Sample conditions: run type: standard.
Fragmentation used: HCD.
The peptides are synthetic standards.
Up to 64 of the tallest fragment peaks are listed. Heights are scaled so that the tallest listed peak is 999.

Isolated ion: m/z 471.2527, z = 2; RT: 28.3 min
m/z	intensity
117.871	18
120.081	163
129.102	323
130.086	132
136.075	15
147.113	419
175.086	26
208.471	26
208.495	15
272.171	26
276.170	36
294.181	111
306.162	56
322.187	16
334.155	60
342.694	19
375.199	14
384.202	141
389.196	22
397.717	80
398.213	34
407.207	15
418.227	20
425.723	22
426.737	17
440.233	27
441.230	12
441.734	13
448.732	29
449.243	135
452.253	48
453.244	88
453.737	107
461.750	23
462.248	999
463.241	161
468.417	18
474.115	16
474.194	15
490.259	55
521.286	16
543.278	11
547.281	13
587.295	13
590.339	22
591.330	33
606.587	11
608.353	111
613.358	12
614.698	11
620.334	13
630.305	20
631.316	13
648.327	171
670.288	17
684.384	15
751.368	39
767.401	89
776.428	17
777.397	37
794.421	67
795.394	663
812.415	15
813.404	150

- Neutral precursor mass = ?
  Mass (neutral) 940.491 Da, computed as (m/z − 1.00728) × 2.

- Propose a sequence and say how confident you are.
  FWRGTFK 99%

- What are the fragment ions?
  y1 at 147.113, y2 at 294.181, y4 at 452.253, y5 at 608.353, y6 at 794.421, y6^2 at 397.717, b2 at 334.155, b3 at 490.259, b4 at 547.281, b5 at 648.327, b6 at 795.394, y1-H2O at 129.102, y1-NH3 at 130.086, y2-H2O at 276.170, y5-H2O at 590.339, y5-NH3 at 591.330, y6-H2O at 776.428, b6-H2O^2 at 389.196, a2 at 306.162, a5 at 620.334, a6 at 767.401, p-H2O^2 at 462.248, imm F at 120.081

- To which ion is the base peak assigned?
  The peak at m/z 462.248 is the ion p-H2O^2, which here means the whole peptide after loss of water.

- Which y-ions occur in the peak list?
  y1, y2, y4, y5 and y6.

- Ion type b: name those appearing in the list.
  b2, b3, b4, b5 and b6.